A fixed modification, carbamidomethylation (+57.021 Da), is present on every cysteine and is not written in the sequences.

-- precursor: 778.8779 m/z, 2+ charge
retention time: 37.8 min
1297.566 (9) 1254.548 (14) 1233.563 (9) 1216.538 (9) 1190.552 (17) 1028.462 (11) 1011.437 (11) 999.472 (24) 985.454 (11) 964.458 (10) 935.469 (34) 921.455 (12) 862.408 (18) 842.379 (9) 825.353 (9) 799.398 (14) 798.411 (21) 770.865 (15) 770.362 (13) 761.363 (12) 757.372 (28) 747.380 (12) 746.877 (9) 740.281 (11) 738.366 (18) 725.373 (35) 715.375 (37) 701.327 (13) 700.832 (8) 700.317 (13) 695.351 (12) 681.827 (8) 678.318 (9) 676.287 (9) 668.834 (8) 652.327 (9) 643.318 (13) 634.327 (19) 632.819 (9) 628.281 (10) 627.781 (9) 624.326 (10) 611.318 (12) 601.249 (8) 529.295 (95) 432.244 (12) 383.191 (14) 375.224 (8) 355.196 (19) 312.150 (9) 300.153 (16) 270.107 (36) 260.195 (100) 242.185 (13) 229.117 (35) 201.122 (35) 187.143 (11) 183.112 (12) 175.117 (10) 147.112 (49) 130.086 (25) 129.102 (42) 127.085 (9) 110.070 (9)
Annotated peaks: {"147.112": "y(1) +K", "260.195": "y(2) +I", "375.224": "y(3) +D", "432.244": "y(4) +G", "529.295": "y(5) +P", "715.375": "y(6) +W", "862.408": "y(7) +M(+15.99)", "999.472": "y(8) +H", "229.117": "b(2) +LD", "300.153": "b(3) +A", "695.351": "b(6) +SK(+43.01)H", "842.379": "b(7) +M(+15.99)", "1028.462": "b(8) +W", "1297.566": "b(11) +PGD", "129.102": "y(1)-H2O", "130.086": "y(1)-NH3", "242.185": "y(2)-H2O", "798.411": "y(7)-CH4SO", "935.469": "y(8)-CH4SO", "678.318": "b(6)-NH3", "825.353": "b(7)-NH3", "964.458": "b(8)-CH4SO", "1011.437": "b(8)-NH3", "1233.563": "b(11)-CH4SO", "201.122": "a(2)", "746.877": "precursor-CH4SO++", "770.362": "precursor-NH3++", "270.107": "internal PGD", "383.191": "internal PGDI", "110.070": "immonium H", "747.380": "precursor-CH4SO++ isotope", "770.865": "precursor-NH3++ isotope"}
Proposed peptide: LDASK(+43.01)HM(+15.99)WPGDIK [possible, 45%]; alternatively IDASK(+43.01)HM(+15.99)WPGDIK [possible, 45%]; alternatively something else [unlikely, 10%]
Leucine and isoleucine cannot be told apart here.

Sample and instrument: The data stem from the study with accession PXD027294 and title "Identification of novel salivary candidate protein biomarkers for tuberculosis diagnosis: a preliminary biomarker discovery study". The material is from Homo sapiens. Conditions of this sample: material: saliva. The sample was digested using trypsin. The measurements used Q Exactive as the mass spectrometer and HCD for fragmentation.